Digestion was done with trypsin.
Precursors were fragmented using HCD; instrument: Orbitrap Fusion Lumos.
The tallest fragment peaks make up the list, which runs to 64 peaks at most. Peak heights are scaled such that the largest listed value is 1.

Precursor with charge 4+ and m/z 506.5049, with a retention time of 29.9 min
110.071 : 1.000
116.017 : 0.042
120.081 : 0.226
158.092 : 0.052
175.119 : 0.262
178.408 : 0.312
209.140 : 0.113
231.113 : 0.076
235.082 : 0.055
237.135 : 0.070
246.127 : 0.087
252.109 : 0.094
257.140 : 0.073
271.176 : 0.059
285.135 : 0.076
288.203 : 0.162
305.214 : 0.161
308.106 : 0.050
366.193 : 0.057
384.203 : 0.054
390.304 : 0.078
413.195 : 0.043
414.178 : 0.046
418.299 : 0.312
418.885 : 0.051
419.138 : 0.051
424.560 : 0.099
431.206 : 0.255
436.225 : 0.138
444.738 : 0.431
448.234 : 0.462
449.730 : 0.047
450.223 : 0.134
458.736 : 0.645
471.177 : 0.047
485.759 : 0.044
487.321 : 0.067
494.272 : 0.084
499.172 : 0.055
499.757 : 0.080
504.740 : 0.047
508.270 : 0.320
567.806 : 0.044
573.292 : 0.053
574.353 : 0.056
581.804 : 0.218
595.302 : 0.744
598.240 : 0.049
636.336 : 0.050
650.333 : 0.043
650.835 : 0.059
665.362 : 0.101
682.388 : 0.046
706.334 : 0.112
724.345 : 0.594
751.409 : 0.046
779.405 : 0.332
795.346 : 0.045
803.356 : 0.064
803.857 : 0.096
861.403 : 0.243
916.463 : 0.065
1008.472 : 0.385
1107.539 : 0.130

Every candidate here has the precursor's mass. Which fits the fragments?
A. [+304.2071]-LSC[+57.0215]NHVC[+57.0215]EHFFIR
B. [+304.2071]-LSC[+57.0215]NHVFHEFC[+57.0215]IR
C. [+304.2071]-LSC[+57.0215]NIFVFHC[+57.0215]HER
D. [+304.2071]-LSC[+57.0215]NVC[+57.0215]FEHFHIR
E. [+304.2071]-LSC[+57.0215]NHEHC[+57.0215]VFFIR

Final answer: B, [+304.2071]-LSC[+57.0215]NHVFHEFC[+57.0215]IR. b and y ions matched: 12 for A, 19 for B, 5 for C, 7 for D and 9 for E.

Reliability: 0.99
Peak identities: immonium H (110.071); immonium F (120.081); y1-NH3+ (158.092); y1+ (175.119); HV-CO internal (209.140); HV internal (237.135); NH internal (252.109); FH-CO internal (257.140); y2-NH3+ (271.176); FH internal (285.135); y2+ (288.203); cleaved tag (305.214); FC[+57.0215] internal (308.106); HVF internal (384.203); a1+ (390.304); FHE internal (414.178); b1+ (418.299); y6++ (431.206); y3+ (448.234); b5-H2O++ (449.730); b5-NH3++ (450.223); b5++ (458.736); b2-H2O+ (487.321); SC[+57.0215]NH internal (499.172); b6-NH3++ (499.757); y7++ (504.740); b6++ (508.270); b7-NH3++ (573.292); b7++ (581.804); y4+ (595.302); b8++ (650.333); b8++ isotope (650.835); b3+ (665.362); y5-H2O+ (706.334); y5+ (724.345); a4+ (751.409); b4+ (779.405); y12++ (803.356); y12++ isotope (803.857); y6+ (861.403); b5+ (916.463); y7+ (1008.472); y8+ (1107.539)